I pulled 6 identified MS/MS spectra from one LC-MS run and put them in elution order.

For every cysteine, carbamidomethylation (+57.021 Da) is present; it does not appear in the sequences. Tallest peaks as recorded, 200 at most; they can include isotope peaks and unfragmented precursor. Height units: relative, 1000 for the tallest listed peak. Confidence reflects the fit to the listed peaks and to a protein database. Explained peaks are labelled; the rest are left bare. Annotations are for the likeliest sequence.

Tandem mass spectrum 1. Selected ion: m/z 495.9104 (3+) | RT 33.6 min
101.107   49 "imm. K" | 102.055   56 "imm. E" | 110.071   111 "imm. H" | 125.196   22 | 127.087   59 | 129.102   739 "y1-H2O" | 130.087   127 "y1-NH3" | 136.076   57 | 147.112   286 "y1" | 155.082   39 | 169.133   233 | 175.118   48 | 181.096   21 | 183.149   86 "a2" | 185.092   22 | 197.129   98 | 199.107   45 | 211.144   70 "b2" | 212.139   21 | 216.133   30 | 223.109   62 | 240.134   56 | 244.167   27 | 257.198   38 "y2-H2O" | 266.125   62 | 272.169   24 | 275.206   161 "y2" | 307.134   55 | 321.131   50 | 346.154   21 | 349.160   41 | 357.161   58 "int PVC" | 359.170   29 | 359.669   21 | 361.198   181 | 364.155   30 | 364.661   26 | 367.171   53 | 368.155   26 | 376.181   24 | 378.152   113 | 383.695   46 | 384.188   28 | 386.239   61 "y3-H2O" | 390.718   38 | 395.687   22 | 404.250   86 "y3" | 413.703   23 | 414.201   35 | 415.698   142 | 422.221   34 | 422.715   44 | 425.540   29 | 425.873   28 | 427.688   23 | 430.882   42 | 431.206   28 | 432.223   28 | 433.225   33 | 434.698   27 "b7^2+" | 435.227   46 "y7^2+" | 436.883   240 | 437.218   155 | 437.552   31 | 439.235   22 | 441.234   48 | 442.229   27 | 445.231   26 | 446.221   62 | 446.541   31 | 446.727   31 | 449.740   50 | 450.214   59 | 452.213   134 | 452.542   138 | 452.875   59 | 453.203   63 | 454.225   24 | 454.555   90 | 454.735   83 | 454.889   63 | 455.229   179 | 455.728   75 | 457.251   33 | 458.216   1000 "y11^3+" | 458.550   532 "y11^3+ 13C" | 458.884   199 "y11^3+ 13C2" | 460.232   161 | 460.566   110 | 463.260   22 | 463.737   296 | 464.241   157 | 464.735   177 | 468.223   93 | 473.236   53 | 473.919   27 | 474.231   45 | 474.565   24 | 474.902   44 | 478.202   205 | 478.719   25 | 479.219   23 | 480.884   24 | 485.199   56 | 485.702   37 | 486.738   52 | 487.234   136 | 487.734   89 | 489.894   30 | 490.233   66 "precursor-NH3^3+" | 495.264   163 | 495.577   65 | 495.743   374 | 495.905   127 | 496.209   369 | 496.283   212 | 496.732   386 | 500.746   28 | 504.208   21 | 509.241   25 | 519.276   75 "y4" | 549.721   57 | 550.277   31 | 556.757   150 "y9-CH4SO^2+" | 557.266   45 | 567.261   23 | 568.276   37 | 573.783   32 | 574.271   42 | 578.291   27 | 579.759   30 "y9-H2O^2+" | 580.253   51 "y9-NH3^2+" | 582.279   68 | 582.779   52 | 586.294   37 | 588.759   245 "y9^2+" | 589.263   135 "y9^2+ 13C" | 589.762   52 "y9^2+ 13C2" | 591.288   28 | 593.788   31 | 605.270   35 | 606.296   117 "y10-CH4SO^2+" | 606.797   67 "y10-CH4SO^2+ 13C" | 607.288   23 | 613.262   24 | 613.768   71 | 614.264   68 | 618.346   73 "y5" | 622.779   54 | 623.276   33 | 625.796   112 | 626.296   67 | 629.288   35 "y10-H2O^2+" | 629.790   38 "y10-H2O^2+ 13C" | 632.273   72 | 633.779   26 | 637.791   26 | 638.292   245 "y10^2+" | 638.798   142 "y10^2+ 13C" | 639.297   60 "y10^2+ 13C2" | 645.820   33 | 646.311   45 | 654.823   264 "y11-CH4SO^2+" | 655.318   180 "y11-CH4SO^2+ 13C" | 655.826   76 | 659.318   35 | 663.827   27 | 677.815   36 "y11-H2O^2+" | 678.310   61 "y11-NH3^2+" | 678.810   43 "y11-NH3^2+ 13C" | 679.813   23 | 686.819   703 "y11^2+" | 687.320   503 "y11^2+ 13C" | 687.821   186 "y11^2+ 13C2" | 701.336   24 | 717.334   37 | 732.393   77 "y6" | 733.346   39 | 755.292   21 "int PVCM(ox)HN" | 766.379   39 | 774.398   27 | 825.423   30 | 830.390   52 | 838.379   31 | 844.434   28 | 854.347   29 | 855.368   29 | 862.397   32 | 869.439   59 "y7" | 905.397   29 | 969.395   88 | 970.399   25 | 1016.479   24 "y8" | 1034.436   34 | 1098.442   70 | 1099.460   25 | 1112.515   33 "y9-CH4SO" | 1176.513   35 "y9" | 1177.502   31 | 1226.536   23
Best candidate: IPVCM(ox)HNVDEKK - 99%
Theoretical neutral mass: 1484.7116 Da
Share of listed intensity explained: 44%
Residues the ladder does not order: none

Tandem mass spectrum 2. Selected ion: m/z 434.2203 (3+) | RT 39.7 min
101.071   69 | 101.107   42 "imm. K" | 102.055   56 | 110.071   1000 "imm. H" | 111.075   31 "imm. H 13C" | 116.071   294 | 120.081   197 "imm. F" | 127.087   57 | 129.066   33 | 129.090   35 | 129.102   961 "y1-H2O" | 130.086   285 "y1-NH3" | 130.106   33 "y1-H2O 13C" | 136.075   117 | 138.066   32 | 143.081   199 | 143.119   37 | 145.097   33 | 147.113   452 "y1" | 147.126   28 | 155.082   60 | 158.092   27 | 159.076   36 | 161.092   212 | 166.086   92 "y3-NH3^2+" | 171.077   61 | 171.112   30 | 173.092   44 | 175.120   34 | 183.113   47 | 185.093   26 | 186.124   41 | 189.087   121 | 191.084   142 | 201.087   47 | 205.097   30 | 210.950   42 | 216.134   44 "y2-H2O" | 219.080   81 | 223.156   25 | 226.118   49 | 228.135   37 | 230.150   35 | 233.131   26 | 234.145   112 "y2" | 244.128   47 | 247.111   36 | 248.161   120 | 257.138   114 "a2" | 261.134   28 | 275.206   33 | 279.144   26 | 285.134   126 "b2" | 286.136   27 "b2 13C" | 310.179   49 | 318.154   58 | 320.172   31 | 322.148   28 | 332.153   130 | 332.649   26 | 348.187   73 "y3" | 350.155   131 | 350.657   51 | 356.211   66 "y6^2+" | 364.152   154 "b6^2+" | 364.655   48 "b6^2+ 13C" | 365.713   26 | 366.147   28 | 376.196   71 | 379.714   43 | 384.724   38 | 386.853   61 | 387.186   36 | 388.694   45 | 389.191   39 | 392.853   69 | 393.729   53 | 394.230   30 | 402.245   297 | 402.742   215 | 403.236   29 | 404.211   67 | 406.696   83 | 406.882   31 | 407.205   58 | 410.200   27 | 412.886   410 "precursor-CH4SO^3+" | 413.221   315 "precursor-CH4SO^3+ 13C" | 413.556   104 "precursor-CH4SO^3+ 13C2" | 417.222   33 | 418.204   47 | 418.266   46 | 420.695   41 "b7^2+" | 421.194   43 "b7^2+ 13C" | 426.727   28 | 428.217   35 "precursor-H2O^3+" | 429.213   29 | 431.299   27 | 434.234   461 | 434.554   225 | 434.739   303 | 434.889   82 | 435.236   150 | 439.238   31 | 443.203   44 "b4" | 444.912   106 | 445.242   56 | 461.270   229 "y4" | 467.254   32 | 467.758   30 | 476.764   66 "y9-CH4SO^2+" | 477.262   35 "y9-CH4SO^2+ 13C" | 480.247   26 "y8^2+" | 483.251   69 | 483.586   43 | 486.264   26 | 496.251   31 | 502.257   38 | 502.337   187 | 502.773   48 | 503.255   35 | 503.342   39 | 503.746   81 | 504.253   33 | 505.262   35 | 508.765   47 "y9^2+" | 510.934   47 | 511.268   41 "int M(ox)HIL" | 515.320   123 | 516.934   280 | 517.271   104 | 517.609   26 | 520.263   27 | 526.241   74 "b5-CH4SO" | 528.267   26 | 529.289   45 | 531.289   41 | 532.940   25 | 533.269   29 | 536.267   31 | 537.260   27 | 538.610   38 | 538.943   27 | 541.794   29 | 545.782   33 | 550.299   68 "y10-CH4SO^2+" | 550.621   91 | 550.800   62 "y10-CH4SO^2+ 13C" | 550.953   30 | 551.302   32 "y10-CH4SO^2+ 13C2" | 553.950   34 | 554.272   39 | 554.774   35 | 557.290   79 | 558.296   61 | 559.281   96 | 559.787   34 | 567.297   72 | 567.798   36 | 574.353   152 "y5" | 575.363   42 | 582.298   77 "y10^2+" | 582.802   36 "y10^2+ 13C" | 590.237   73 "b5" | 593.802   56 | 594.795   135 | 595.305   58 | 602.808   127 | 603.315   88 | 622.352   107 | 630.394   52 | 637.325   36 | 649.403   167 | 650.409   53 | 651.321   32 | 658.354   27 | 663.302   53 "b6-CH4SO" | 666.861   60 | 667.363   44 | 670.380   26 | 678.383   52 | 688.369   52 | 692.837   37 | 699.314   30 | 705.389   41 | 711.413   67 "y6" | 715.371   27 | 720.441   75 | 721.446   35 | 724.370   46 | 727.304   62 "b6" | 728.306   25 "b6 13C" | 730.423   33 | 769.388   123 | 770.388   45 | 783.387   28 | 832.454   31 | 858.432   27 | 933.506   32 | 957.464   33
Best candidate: HFGTM(ox)HILNSK - 99%
Theoretical neutral mass: 1299.6394 Da
Share of listed intensity explained: 37%
Residues the ladder does not order: none

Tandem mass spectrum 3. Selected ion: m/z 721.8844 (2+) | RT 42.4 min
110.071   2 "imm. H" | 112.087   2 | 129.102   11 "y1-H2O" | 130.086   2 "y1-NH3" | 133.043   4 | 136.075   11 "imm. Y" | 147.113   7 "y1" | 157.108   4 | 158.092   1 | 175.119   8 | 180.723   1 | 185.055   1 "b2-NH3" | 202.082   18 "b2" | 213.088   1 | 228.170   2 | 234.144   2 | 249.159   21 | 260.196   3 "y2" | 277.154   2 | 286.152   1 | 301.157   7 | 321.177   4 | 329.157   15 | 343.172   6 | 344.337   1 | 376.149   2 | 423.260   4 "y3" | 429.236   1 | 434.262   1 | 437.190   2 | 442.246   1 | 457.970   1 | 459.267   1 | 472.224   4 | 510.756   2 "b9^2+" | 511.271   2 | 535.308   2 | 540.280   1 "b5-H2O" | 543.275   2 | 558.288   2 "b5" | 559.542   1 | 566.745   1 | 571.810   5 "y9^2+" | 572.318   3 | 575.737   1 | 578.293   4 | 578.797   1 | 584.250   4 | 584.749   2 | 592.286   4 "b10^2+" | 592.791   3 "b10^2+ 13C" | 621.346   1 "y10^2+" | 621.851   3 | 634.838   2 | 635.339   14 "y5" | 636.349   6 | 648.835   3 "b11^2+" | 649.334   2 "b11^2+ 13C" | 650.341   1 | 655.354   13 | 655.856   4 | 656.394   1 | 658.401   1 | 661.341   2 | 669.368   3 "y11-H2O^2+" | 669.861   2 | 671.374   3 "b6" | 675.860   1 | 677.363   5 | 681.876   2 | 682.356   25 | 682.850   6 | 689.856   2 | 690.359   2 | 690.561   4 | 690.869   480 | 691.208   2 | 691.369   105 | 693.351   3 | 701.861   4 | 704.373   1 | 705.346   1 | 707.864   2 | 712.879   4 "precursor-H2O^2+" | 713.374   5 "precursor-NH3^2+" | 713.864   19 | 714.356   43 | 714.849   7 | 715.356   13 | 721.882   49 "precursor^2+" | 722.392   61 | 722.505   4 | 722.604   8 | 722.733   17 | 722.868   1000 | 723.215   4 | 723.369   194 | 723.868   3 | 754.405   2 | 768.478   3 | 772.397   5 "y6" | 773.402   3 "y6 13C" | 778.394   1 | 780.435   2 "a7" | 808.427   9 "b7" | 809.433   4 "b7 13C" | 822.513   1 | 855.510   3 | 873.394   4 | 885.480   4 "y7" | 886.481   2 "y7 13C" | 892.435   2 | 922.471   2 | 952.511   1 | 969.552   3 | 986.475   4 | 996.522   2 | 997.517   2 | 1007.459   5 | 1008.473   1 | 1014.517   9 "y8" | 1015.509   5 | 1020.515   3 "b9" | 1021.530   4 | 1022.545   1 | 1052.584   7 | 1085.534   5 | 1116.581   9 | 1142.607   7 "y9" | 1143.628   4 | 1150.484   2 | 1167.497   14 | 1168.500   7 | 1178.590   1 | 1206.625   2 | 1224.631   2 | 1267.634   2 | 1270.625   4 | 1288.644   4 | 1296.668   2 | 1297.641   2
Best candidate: SNVKELHPDYLK - 90%
Theoretical neutral mass: 1441.7565 Da
Share of listed intensity explained: 8%
Residues the ladder does not order: S1-N2, P8-D9
Probably co-isolated: YICDNQDTISSK, charge 2, m/z 722.32; its peaks: y2 = 234.144 | b2 = 277.154 | y3 = 321.177 | y4 = 434.262 | y5 = 535.308 | y7 = 778.394 | y8 = 892.435 | y9 = 1007.459 | y10 = 1167.497

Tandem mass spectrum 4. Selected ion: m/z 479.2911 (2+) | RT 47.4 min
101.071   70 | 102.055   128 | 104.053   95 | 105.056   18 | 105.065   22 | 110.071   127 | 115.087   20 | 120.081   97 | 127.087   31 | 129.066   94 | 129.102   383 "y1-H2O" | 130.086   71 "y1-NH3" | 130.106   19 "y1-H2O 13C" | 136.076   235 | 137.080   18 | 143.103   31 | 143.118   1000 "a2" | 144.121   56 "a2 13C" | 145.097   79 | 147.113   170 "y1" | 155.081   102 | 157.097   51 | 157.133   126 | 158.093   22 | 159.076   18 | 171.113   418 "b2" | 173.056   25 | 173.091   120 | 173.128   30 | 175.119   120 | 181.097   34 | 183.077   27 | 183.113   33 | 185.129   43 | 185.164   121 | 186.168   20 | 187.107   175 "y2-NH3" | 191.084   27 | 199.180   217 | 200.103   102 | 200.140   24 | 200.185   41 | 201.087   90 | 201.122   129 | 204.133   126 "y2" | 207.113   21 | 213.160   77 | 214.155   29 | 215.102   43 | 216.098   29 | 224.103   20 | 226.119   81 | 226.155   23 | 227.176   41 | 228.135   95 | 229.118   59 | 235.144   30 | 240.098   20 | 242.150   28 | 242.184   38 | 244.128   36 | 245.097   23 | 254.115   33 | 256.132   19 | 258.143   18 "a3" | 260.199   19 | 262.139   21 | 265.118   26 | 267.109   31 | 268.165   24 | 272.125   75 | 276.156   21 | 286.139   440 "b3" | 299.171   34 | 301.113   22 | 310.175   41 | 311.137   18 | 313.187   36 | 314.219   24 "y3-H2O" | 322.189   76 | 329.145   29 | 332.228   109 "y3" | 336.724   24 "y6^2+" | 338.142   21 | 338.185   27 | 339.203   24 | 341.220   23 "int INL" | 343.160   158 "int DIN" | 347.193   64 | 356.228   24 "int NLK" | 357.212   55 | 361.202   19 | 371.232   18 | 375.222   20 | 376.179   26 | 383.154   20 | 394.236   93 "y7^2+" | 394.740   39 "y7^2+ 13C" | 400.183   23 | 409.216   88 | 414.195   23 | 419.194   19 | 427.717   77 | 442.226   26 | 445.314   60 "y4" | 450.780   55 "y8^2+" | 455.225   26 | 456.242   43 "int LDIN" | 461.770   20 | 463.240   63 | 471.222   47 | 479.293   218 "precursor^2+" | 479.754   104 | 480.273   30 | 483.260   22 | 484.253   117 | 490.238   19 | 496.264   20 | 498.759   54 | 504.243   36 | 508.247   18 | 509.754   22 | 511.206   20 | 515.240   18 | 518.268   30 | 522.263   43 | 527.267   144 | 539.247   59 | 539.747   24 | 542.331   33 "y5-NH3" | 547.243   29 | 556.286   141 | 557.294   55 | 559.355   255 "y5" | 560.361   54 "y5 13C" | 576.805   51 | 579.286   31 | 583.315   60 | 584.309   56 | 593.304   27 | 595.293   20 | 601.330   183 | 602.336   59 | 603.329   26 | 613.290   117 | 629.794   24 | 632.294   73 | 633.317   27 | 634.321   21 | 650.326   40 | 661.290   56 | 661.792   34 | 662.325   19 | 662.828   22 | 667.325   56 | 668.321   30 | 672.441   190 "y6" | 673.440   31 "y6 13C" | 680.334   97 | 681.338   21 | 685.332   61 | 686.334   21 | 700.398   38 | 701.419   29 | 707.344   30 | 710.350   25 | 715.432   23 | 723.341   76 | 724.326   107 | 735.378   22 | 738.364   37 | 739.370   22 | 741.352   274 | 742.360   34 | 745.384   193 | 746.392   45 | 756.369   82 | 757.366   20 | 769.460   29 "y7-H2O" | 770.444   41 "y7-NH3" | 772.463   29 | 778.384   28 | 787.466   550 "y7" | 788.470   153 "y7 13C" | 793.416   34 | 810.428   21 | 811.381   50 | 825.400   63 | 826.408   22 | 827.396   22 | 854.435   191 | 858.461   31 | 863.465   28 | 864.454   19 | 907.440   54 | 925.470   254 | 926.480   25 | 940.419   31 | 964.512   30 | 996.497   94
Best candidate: GLDINLKGK - 99%
Theoretical neutral mass: 956.5655 Da
Share of listed intensity explained: 37%
Residues the ladder does not order: none
Probably co-isolated: LGDVGAAIQEHAEK, charge 3, m/z 479.92; its peaks: y2 = 276.156 | y3 = 347.193 | b5 = 442.226 | y4 = 484.253 | y5 = 613.290 | y6 = 741.352 | y7 = 854.435 | y8 = 925.470

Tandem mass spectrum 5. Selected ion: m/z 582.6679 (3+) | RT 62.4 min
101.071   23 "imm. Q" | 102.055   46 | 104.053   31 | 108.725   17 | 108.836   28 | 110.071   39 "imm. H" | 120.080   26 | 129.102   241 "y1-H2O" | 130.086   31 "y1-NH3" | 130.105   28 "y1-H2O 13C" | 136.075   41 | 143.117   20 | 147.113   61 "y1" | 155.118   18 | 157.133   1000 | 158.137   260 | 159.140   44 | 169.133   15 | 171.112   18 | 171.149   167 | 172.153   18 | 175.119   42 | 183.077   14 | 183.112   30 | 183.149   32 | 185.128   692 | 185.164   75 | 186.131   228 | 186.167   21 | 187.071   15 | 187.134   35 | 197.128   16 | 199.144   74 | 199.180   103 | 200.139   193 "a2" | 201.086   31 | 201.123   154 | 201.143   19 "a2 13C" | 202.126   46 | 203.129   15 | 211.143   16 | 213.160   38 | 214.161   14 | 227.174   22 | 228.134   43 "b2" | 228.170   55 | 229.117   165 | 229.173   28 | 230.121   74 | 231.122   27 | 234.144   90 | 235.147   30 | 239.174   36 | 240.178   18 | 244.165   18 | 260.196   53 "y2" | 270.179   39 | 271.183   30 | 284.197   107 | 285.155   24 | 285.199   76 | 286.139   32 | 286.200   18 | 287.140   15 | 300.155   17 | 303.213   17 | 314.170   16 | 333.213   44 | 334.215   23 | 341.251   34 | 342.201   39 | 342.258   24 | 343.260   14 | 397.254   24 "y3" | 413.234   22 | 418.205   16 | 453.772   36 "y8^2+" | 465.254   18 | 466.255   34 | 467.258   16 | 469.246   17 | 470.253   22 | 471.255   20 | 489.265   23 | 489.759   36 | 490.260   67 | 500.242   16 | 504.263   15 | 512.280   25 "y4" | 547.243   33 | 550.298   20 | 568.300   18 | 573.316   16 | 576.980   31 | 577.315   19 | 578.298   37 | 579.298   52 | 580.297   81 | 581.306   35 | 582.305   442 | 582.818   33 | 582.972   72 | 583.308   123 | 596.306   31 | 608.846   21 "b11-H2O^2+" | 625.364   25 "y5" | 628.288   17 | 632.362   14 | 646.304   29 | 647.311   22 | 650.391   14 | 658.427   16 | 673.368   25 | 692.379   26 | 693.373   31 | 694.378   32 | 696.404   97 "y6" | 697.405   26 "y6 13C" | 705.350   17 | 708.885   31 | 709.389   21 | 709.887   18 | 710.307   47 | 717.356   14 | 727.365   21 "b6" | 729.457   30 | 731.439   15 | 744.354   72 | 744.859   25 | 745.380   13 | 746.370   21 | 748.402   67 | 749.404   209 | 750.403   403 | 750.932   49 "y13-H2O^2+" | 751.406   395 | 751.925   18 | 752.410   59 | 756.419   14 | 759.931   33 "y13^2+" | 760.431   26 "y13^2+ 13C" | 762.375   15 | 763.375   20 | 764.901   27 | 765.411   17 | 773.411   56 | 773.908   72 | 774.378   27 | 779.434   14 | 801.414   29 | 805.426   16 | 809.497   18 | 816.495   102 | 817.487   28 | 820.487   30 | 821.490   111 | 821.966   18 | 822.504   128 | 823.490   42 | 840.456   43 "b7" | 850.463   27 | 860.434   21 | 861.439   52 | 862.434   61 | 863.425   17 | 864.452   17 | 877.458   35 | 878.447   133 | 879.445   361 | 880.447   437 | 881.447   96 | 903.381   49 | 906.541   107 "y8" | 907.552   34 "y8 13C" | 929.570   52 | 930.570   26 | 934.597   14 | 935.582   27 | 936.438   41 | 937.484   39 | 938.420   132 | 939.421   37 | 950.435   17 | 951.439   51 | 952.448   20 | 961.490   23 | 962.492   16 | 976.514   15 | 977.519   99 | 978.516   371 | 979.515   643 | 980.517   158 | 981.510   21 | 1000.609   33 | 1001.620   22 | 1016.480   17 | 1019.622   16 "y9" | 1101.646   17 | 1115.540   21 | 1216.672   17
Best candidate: NIQQDKLPIALDHLK - 90%
Theoretical neutral mass: 1744.9836 Da
Share of listed intensity explained: 10%
Residues the ladder does not order: N1-I2, Q3-K6, P8-I9
Probably co-isolated: RLEEMDEIVKEDLK, charge 3, m/z 582.97; its peaks: y4 = 504.263 | y5 = 632.362 | b7 = 903.381 | b9 = 1115.540

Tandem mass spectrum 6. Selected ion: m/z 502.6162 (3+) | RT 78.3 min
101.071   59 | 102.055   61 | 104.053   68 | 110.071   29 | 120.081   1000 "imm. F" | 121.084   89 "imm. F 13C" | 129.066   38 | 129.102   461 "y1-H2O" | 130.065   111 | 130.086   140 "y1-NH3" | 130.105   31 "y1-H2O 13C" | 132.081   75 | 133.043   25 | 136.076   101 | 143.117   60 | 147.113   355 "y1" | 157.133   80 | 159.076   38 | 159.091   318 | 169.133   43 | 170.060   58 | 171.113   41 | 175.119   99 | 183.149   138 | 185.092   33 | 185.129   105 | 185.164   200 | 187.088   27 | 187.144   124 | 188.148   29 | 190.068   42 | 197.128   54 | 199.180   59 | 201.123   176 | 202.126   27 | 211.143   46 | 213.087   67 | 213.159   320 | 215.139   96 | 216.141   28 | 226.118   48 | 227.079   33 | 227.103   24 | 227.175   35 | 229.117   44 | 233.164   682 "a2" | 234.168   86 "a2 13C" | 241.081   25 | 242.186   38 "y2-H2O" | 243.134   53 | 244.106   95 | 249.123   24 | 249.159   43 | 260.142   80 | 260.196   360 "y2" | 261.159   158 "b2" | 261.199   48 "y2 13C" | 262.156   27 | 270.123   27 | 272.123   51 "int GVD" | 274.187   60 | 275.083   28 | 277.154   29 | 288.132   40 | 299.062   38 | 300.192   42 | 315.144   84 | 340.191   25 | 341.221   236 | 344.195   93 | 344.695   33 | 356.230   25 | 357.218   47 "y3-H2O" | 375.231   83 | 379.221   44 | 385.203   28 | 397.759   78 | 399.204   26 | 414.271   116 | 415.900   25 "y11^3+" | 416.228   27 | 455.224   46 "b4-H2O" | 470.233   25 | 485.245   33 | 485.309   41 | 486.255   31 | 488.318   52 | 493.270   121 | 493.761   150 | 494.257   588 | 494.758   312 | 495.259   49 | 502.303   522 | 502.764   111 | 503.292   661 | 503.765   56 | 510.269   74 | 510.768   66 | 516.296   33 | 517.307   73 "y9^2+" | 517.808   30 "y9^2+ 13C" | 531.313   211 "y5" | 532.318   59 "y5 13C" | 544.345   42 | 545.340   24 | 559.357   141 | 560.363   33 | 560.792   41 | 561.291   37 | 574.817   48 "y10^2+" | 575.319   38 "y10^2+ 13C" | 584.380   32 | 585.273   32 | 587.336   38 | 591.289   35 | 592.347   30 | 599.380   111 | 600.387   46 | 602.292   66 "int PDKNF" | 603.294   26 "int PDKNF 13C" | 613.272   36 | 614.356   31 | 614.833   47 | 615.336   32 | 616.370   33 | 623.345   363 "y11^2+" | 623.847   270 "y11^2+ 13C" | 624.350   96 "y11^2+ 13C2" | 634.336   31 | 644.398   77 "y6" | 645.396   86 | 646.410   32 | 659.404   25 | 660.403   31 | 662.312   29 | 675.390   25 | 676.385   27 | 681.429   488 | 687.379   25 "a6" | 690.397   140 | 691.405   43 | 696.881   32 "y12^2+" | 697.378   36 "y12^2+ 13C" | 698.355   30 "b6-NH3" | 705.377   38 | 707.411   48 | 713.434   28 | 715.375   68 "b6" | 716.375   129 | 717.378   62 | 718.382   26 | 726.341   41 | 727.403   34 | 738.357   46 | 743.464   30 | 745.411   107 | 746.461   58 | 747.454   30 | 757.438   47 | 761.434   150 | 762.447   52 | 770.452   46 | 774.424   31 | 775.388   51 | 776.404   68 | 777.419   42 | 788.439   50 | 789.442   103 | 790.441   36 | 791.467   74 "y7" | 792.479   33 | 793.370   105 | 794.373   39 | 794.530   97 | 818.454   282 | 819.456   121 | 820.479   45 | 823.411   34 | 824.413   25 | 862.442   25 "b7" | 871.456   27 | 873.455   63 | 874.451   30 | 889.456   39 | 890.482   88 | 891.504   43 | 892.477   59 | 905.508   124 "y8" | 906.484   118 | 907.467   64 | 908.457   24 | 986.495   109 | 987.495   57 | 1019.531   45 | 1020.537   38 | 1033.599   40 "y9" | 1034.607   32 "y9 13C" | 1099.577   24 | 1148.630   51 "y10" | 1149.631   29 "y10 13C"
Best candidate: LFPDKNFIGVDIK - 99%
Theoretical neutral mass: 1504.8290 Da
Share of listed intensity explained: 31%
Residues the ladder does not order: G9-D11

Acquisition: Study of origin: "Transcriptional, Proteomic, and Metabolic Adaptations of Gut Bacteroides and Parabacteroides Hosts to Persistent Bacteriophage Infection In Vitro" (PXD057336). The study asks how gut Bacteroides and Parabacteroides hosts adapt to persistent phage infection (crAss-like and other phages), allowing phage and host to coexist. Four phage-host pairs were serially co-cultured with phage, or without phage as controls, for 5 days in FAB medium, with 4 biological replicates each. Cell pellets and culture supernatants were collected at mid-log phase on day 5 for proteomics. The proteins were cleaved with trypsin. Acquisition details: instrument Orbitrap Exploris 480, fragmentation HCD.